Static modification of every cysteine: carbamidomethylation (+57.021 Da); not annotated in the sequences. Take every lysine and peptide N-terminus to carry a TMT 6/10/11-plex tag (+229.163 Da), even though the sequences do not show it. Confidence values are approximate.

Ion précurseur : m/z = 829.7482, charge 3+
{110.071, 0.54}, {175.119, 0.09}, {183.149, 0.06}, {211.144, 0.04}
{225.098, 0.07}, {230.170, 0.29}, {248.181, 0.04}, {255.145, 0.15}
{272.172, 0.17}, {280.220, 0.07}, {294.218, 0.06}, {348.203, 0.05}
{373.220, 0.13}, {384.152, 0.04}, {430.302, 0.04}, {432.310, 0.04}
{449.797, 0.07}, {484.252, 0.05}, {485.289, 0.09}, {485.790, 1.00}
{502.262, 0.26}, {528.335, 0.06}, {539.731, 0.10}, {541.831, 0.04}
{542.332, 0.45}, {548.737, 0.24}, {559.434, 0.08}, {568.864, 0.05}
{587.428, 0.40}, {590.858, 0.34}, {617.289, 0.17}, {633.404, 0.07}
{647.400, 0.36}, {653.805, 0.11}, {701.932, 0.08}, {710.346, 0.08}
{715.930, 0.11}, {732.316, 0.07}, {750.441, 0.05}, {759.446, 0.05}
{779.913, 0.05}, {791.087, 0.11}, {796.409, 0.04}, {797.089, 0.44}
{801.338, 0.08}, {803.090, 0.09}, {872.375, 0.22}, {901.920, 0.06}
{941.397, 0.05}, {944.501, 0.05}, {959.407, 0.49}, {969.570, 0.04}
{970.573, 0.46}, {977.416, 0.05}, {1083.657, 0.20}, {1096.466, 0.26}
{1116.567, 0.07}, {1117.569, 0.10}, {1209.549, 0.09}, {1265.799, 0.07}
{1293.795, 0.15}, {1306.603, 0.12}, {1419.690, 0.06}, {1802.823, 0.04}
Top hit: KPGGGDLPLHSAS[+79.9663]DDETPR [almost certain, 99%]
PTMs: phosphorylation on S13
Formula: C97[13C]8H170N27[15N]2O38P
Calculated monoisotopic mass: 2486.2208 Da
Precursor mass error: +0.8 ppm
Cleavages seen: 13 of 18
Precursor neutral mass: 2486.223 Da
Order not fixed by the main ion series: P2-D6, A12-S13
Explained peaks:
110.071	Imm-H
175.119	y1
183.149	int. LP-CO
211.144	int. LP
225.098	int. HS
230.170	whole tag
255.145	y2-NH3
272.172	y2
294.218	b1^2+
348.203	int. PLH
373.220	y3
384.152	int. PGGGD
484.252	y4-H2O
485.790	b6^2+
502.262	y4
542.332	b7^2+
548.737	y10-H3PO4^2+
559.434	a1
587.428	b1
590.858	b8^2+
617.289	y5
647.400	b9^2+
653.805	y12-H3PO4^2+
710.346	y13-H3PO4^2+
715.930	b10^2+
732.316	y6
750.441	b11-H2O^2+
759.446	b11^2+
797.089	precursor-H3PO4^3+
801.338	y7-H3PO4
872.375	y8-H3PO4
901.920	y18-H3PO4^2+
944.501	b15-H3PO4^2+
959.407	y9-H3PO4
970.573	b6
1083.657	b7
1096.466	y10-H3PO4
1209.549	y11-H3PO4
1265.799	a9
1293.795	b9
1306.603	y12-H3PO4
1419.690	y13-H3PO4
1802.823	y18-H3PO4

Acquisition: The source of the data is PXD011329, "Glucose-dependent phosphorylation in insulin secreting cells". This one is from Rattus norvegicus. RIPA lysis, TCEP reduction, iodoacetamide alkylation, methanol/chloroform precipitation, trypsin/LysC digestion, TMT10plex labelling and pooling, TiO2 phosphopeptide enrichment; nano RP-LC MS/MS on an LTQ Orbitrap Elite with C18 PepMap columns. Experimental condition: strain: INS-1E; material: cell lysate; medium: Krebs-Ringer bicarbonate HEPES buffer; extract: TiO2 phosphopeptide-enriched; multiplexed conditions: high glucose 16.7 mM and low glucose 2.5 mM at 5, 30 and 60 min. The proteins had been digested by trypsin. Source instrument: LTQ Orbitrap Elite.